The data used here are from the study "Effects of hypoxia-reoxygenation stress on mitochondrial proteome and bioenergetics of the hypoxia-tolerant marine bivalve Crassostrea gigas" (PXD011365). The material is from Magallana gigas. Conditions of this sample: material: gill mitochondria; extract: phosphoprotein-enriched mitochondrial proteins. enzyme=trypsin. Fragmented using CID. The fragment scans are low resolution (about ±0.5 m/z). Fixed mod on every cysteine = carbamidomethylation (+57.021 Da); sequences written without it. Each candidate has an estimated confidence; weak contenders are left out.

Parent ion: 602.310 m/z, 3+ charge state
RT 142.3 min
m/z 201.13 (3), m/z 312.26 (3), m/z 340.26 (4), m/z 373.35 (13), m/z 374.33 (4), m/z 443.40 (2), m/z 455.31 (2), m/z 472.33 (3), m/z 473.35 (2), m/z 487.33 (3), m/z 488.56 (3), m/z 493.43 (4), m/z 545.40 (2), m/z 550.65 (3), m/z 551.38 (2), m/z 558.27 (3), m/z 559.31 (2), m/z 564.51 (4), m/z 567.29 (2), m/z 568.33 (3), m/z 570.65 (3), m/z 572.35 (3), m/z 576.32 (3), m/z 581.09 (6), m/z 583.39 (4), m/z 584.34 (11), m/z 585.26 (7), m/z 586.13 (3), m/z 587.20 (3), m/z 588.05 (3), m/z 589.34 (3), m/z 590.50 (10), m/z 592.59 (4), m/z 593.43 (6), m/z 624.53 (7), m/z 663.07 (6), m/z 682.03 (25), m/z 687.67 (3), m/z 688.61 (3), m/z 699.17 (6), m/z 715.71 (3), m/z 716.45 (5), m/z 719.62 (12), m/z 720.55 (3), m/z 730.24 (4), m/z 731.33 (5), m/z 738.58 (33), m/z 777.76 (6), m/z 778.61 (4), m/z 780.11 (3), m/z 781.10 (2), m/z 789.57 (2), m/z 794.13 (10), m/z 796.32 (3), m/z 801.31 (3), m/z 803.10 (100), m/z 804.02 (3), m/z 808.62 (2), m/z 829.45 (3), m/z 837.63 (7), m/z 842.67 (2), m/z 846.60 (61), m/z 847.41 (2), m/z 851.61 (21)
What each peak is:
- y11++, 682.03
- y12++ +L, 738.58
- y13++ +E, 803.10
- y14++ +S, 846.60
- b2 +LS, 201.13
- b4 +EL, 443.40
- b5 +D, 558.27
- y13-H2O++, 794.13
Putative peptide: LSELDFDVDLFHNLK
Certainty: high
Molecular formula: C83H125N19O26; Monoisotopic mass: 1803.9043 Da; Share of listed intensity explained: 49%; Precursor neutral mass: 1803.908 Da; Order not shown by the fragments: F6-K15